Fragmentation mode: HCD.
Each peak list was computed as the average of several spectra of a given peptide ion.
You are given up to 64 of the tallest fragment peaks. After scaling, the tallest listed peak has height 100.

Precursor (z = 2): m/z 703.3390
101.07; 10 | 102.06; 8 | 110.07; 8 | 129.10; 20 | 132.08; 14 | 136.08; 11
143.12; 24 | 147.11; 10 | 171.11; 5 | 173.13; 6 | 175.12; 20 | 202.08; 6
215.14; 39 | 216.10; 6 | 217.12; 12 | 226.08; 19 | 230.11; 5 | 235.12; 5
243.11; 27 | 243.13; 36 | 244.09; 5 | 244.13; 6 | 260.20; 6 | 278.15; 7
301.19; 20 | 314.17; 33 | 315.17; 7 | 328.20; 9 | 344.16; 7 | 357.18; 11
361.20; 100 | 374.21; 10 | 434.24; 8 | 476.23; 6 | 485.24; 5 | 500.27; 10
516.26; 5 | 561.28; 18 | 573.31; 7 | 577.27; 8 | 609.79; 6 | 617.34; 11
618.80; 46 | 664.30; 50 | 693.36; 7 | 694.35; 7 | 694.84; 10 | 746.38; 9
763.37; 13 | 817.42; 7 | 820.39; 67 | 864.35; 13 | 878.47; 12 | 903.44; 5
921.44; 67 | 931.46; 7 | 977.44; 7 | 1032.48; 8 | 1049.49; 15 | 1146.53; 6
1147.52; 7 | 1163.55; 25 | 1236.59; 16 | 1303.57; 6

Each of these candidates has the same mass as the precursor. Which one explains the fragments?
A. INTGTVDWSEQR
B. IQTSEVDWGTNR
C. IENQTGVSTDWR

Choice C (IENQTGVSTDWR). Count of matched b and y ions: 1 for A, 1 for B and 13 for C.

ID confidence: 0.99
Matched peaks: imm. Q at 101.07 | imm. E at 102.06 | y1 at 175.12 | a2 at 215.14 | int EN-CO at 216.10 | int EN-H2O at 226.08 | int QT at 230.11 | int NQ at 243.11 | b2 at 243.13 | int EN at 244.09 | int GVS at 244.13 | int NQT at 344.16 | b3 at 357.18 | y2 at 361.20 | y3 at 476.23 | b4 at 485.24 | y4 at 577.27 | y5 at 664.30 | y6 at 763.37 | y7 at 820.39 | y8-H2O at 903.44 | y8 at 921.44 | y9-NH3 at 1032.48 | y9 at 1049.49 | y10-NH3 at 1146.53 | y10-NH3 iso1 at 1147.52 | y10 at 1163.55